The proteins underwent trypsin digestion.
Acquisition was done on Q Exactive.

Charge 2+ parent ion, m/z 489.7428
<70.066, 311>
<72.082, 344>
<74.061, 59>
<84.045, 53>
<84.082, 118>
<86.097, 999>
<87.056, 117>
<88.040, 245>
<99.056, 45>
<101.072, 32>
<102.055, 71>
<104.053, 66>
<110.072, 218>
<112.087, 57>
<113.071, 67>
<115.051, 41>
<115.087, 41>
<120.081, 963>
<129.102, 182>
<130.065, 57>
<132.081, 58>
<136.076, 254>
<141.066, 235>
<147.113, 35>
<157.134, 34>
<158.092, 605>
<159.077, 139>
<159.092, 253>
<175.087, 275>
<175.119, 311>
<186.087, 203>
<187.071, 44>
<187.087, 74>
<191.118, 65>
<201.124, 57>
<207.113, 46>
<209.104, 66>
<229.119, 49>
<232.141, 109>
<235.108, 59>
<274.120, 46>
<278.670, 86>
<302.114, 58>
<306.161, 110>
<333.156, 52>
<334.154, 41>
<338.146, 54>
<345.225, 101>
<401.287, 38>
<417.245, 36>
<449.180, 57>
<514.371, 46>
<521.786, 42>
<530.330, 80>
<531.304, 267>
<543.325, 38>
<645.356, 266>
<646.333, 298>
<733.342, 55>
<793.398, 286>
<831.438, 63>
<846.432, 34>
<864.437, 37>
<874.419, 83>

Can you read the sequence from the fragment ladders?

Precursor at m/z 489.7428 and 2+, hence neutral mass 977.471 Da.

Reading from the C-terminal end, the y series starts at water plus a proton (19.018):
y1 175.119: +156.101 = R
y2 232.141: +57.022 = G
y3 345.225: +113.084 = L/I
y4 531.304: +186.079 = W
y5 646.333: +115.029 = D
y6 793.398: +147.065 = F
y7 864.437: +71.039 = A
Delta mass, final y ion to intact peptide (MH+): 114.04 = N

From a start of one proton (1.007), the b ions read from the N-terminal end:
b2 186.087: +185.080 = possibly A + N, or G + Q
b3 333.156: +147.069 = F

The spectrum is assigned to NAFDWLGR, calculated mass 977.472 Da. The mass differences alone cannot distinguish L from I.

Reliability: very strong, 99%
Identified fragments: imm L/I at 86.097; a1 at 87.056; imm D at 88.040; imm R-NH3 at 112.087; imm F at 120.081; a2 at 158.092; imm W at 159.092; y1 at 175.119; b2 at 186.087; y2 at 232.141; int. DW-CO at 274.120; int. DW at 302.114; b3 at 333.156; y3 at 345.225; int. FDW at 449.180; y4 at 531.304; y5 at 646.333; y6 at 793.398; y7-H2O at 846.432; y7 at 864.437